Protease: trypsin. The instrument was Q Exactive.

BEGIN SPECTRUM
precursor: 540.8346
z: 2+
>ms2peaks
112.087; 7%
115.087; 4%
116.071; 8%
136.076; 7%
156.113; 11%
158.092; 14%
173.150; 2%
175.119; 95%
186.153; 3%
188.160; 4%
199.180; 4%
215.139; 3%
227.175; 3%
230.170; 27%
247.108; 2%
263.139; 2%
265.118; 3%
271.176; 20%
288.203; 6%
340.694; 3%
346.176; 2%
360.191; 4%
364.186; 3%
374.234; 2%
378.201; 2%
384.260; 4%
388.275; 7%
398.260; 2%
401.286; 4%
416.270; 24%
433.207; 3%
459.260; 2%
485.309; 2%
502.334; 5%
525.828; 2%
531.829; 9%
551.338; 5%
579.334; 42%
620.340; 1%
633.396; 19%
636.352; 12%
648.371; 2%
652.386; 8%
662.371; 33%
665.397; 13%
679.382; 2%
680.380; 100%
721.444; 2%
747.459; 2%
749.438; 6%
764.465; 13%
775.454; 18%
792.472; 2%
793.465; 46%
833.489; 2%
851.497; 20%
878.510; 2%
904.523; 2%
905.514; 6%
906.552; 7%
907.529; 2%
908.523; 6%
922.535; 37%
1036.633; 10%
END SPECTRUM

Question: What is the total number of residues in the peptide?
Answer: It contains 7 residues.

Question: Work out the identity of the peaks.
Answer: 112.09 is immonium R-NH3; 136.08 is immonium Y; 158.09 is y(1)-NH3; 175.12 is y(1); 199.18 is II-CO internal; 215.14 is TI internal; 227.18 is II internal; 230.17 is intact tag; 247.11 is YT-H2O internal; 263.14 is VY internal; 265.12 is YT internal; 271.18 is y(2)-NH3; 288.20 is y(2); 346.18 is VYT-H2O internal; 360.19 is YTI-H2O internal; 364.19 is VYT internal; 378.20 is YTI internal; 384.26 is y(3)-NH3; 388.28 is a(2); 398.26 is b(2)-H2O; 401.29 is y(3); 416.27 is b(2); 485.31 is y(4)-NH3; 502.33 is y(4); 531.83 is prec-H2O 2+; 551.34 is a(3); 579.33 is b(3); 648.37 is y(5)-NH3; 652.39 is a(4); 662.37 is b(4)-H2O; 665.40 is y(5); 680.38 is b(4); 764.47 is y(6); 775.45 is b(5)-H2O; 793.47 is b(5); 906.55 is b(6)

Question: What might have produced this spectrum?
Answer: [+229.1629]-SVYTIIR (very high, 99%)

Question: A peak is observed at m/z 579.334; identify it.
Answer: Ion b(3) is the peak at m/z 579.334: the first 3 residues (SVY), charge 1+.

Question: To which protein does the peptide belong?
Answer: Small ribosomal subunit protein uS10 (rpsJ, Q931G5), residues 47 to 53.

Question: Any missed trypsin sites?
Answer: Count: 0.

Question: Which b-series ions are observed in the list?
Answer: b2, b3, b4, b5 and b6.